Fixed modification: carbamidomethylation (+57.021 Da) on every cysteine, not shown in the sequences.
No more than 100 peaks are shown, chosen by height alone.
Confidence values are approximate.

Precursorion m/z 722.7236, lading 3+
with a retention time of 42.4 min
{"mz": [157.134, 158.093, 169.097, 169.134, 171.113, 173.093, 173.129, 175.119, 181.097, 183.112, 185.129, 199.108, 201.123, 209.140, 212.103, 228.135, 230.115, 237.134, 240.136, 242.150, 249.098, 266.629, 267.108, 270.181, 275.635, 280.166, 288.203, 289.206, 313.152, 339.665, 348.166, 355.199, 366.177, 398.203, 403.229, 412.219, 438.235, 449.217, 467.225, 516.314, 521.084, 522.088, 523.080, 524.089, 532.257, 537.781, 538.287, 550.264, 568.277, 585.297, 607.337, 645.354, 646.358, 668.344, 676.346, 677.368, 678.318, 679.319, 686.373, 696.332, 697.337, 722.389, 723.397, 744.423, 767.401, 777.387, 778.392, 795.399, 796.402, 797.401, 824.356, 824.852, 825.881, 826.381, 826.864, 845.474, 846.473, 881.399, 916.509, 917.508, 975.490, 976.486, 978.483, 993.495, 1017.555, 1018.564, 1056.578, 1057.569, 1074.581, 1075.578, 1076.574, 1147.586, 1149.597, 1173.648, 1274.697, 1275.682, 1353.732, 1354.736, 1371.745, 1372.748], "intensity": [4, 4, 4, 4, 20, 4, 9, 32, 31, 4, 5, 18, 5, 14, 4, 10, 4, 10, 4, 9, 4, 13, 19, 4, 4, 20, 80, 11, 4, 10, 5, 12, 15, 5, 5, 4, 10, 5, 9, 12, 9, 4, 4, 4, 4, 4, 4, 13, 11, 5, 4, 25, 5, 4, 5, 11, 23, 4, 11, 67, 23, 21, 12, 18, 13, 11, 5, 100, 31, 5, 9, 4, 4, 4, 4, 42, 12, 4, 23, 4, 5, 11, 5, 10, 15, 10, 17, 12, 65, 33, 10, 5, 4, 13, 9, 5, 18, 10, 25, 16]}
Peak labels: y1 (175.119); y2 (288.203); y3 (403.229); y4 (516.314); y5 (645.354); y6 (744.423); y7 (845.474); y8 (916.509); y9 (1017.555); y10 (1074.581); y11 (1173.648); y12 (1274.697); y13 (1371.745); y13²⁺ (686.373); b2 (267.108); b3 (366.177); b4 (467.225); b5 (568.277); b6 (696.332); b7 (795.399); b7²⁺ (398.203); b9 (993.495); b11 (1149.597); y1-NH3 (158.093); y10-H2O (1056.578); y13-H2O (1353.732); y13-H2O²⁺ (677.368); b2-H2O (249.098); b3-H2O (348.166); b4-H2O (449.217); b5-H2O (550.264); b5-H2O²⁺ (275.635); b6-H2O (678.318); b6-H2O²⁺ (339.665); b7-H2O (777.387); b9-H2O (975.490); b9-NH3 (976.486); b10-H2O²⁺ (537.781); a7 (767.401); int(PT-CO) (171.113); int(TA) (173.093); int(VT-CO) (173.129); int(PT-H2O) (181.097); int(VT-H2O) (183.112); int(PT) (199.108); int(VT) (201.123); int(TQ-H2O) (212.103); int(QV) (228.135); int(TQ) (230.115); int(PTVG) (355.199); y2 13C (289.206); b10-H2O²⁺ 13C (538.287); y5 13C (646.358); b6-H2O 13C (679.319); b6 13C (697.337); b7-H2O 13C (778.392); b7 13C (796.402); b7 13C2 (797.401); y7 13C (846.473); y8 13C (917.508); y9 13C (1018.564); y10 13C (1075.578); y10 13C2 (1076.574); y13-H2O 13C (1354.736); y13 13C (1372.748)
Rank 1: HEVTTQVPTVGTATVELDLR
How sure: 0.90
Modified residues: none; Intensity explained: 82%; Bond coverage: 18 of 19; Protein: Lipoprotein (MXAN_3906, Q1D5I7); Location: 107-126; Protein's organism: Myxococcus xanthus

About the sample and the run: The analysed material came from Myxococcus xanthus DK 1622. The sample: strain: DK1622 derivative. Protein cleavage by trypsin. The mass spectrometer was Q Exactive.